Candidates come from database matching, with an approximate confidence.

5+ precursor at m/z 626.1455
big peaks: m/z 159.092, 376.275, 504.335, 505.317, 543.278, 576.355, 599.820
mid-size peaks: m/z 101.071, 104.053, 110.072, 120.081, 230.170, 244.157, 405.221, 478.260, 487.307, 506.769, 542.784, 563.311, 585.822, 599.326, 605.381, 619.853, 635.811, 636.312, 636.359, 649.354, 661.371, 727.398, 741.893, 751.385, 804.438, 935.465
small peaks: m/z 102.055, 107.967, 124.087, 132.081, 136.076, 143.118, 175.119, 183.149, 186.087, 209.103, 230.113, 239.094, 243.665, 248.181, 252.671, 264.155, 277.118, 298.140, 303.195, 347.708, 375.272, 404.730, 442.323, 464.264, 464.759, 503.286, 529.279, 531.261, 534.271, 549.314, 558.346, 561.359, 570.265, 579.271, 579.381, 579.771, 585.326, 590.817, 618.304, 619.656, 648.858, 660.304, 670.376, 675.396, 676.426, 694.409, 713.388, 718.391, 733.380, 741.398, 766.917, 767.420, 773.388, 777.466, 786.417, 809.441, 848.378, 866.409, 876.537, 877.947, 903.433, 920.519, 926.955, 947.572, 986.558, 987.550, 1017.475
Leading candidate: (tmt)-VLHDNFEIVQGLM(ox)TTVHAVTATQK(tmt) [98%]
Monoisotopic mass: 3125.6949 Da
Matched intensity: 36%
Bonds covered: 16 of 23
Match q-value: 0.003
Observed mass: 3125.691 Da
Residues the ladder does not order: V1-L2, Q10-G11, M13-H17, T20-A21
Fragment annotation:
mz,ion
376.275,y1
504.335,y2
542.784,b7 2+
230.170,tag ion
487.307,y2-NH3
478.260,b6 2+
110.072,imm H
599.326,b8 2+
605.381,y3
120.081,imm F
101.071,imm Q
244.157,y2-NH3 2+
104.053,imm M
777.466,y5
102.055,imm E
442.323,b2
347.708,b4 2+
694.409,b4
648.858,b9 2+
767.420,y12 2+ isotope
303.195,y3 2+
741.398,b11 2+
590.817,b8-NH3 2+
549.314,y13 3+
534.271,b7-NH3 2+
947.572,y7
876.537,y6
404.730,b5 2+
252.671,y2 2+
766.917,y12 2+
579.381,b3

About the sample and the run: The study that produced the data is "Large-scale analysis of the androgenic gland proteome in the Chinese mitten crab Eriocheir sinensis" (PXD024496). The sample under study is from Eriocheir sinensis. Experimental condition: material: androgenic gland. Enzyme used for proteolysis: trypsin. Instrument: Q Exactive HF (fragmentation by HCD).